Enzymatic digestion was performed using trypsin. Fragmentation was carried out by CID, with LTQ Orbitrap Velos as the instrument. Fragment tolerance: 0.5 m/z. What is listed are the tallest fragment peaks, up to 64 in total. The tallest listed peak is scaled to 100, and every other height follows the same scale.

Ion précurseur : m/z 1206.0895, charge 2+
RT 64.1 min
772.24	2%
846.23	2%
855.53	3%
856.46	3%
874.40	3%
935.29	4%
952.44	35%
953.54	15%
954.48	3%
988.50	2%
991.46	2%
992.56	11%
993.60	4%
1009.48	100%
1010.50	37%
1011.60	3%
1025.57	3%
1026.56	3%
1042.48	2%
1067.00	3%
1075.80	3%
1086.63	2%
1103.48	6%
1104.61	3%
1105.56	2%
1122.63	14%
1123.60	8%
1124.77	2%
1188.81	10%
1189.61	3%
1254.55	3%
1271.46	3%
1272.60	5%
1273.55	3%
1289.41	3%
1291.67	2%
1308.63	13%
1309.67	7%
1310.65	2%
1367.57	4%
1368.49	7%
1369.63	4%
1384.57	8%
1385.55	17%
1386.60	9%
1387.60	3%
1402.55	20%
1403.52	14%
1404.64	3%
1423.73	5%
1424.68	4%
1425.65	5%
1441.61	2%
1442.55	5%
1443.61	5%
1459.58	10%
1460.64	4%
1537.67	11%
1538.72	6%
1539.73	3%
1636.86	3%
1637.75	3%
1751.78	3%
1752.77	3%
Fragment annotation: y10 1009.48, y10 13C 1010.50, y9 952.44, b12 1402.55, b12-17 1385.55, y9 13C 953.54, y11 1122.63, b12 13C 1403.52, y12 1308.63, y10-17 992.56, y14 1537.67, b13 1459.58, b12-17 13C 1386.60, y11 13C 1123.60, b12-18 1384.57, y12 13C 1309.67, b10 1103.48, b13-17 1442.55, b13-17 13C 1443.61, y13 1423.73, y10-17 13C 993.60, b13 13C 1460.64, y13 13C 1424.68, y15 13C 1637.75, y16 13C 1752.77, y16 1751.78, b11-18 1271.46, b8-18 856.46, y8 855.53, b8 874.40, b11 1289.41, y15 1636.86, b10 13C 1104.61, b13-18 1441.61, b9 988.50, y10-18 991.46, y12-17 1291.67
Possible sequences: {"NFVNGQDVNDWIGPPNNNGVIK": "99%"}
Mass error: -0.9 ppm | Explained intensity: 81% | Backbone bonds with an ion: 9 of 21 | Observed mass: 2410.164 Da | Stretches of unproven order: N1-Q6, P15-K22